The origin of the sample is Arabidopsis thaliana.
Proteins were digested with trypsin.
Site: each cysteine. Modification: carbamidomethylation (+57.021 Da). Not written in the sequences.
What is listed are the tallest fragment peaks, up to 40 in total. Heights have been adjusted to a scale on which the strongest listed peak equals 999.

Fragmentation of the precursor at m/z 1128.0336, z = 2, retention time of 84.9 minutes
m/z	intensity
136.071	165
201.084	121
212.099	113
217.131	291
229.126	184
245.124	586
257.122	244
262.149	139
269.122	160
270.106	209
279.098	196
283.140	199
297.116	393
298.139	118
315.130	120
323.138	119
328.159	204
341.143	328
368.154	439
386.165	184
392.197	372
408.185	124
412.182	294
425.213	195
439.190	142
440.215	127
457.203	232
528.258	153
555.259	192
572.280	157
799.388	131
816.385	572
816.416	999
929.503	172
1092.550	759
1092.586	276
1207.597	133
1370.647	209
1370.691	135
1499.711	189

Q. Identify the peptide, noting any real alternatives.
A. {"AAEGGAAVEEYDYLPFFYSR": "confident"}

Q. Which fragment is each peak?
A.
y(2) 262.149
y(3) 425.213
y(4) 572.280
y(6) 816.416
y(7) 929.503
y(8) 1092.550
y(9) 1207.597
y(10) 1370.647
y(11) 1499.711
b(5) 386.165
b(6) 457.203
y(2)-NH3 245.124
y(3)-NH3 408.185
y(4)-NH3 555.259
y(6)-NH3 799.388
b(5)-H2O 368.154
b(6)-H2O 439.190
int. GGAA 257.122
int. YD 279.098
int. AEGG 315.130
int. PFF 392.197

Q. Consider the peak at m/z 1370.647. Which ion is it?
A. Ion y(10) is the peak at m/z 1370.647: the last 10 residues (YDYLPFFYSR), charge 1+.

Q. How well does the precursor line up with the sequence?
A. With a calculated m/z of 1128.0182, the error comes to +13.6 ppm.

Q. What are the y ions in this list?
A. y2, y3, y4, y6, y7, y8, y9, y10 and y11.